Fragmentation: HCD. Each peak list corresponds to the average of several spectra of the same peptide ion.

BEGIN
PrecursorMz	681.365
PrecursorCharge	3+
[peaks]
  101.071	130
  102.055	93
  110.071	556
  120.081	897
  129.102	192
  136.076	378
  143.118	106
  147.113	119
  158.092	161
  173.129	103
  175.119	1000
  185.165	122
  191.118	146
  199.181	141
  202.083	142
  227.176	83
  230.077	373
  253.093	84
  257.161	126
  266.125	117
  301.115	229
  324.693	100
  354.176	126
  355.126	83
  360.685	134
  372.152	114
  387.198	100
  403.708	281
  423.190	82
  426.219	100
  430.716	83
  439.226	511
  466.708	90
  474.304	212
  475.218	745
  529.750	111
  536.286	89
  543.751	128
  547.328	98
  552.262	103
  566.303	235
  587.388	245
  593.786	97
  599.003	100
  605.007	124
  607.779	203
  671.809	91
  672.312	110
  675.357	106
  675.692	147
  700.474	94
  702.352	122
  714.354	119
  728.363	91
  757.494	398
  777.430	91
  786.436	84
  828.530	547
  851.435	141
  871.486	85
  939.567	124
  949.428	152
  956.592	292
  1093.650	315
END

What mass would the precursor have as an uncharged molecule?
2041.073 Da, from (m/z − 1.00728) × 3.

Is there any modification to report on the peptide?
Yes, the peptide carries a potassium ion in place of a proton on D9.

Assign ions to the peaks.
101.071 → imm. Q
110.071 → imm. H
158.092 → y1-NH3
175.119 → y1
199.181 → LL-CO internal
202.083 → a2
227.176 → LL internal
230.077 → b2
257.161 → y2-NH3
266.125 → HQ internal
301.115 → b3
355.126 → b4-NH3
372.152 → b4
474.304 → y4
543.751 → b10++
547.328 → y10++
587.388 → y5
605.007 → y17+++
607.779 → b11++
671.809 → b13++
672.312 → b13++ isotope
675.357 → prec-H2O+++
675.692 → prec-NH3+++
700.474 → y6
757.494 → y7
777.430 → y14-H2O++
786.436 → y14++
828.530 → y8
871.486 → y16++
939.567 → y9-NH3
956.592 → y9
1093.650 → y10

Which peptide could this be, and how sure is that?
  NDAAVLLVDHQAGLLSLVR, carrying a potassium ion in place of a proton (+37.956 Da) at an undetermined site | 99%